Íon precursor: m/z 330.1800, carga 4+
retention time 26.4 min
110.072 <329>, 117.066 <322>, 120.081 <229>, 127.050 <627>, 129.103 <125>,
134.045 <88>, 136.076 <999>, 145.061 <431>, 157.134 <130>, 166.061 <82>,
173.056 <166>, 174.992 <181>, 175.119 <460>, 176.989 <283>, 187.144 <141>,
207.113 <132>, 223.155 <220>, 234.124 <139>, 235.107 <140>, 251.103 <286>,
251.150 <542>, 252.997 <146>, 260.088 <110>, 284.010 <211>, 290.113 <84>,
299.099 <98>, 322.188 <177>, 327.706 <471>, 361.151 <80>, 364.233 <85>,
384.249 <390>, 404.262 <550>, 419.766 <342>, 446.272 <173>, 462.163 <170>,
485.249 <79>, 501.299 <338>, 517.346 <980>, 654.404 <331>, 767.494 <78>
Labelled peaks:
175.12: y1+
404.26: y3+
517.35: y4+
654.40: y5+
327.71: y5++
767.49: y6+
384.25: y6++
419.77: y7++
501.30: y8++
145.06: b2+
127.05: b2-H2O+
299.10: b4-H2O+
462.16: b5-H2O+
117.07: a2+
173.06: internal-GD
207.11: internal-YA-CO
223.16: internal-LH-CO
235.11: internal-YA
251.15: internal-LH
260.09: internal-SGD
322.19: internal-ALH
364.23: internal-LHI
485.25: internal-YALH
110.07: imm. H
136.08: imm. Y
Candidates, best first:
#1 GSGDYALHITKR: 0.90
Mods: none; Molecular formula: C57H92N18O18; Matched intensity: 78%; Bonds covered: 8 of 11; Source protein: Thyrotropin-releasing hormone-degrading ectoenzyme (TRHDE, Q9UKU6); Residues: 409-420; Organism: Homo sapiens; Precursor neutral mass: 1316.691 Da; Order not fixed by the main ion series: G1-S2, G3-D4, T10-K11

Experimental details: Sample species: Homo sapiens. Digest: trypsin. Method used for fragmentation: HCD.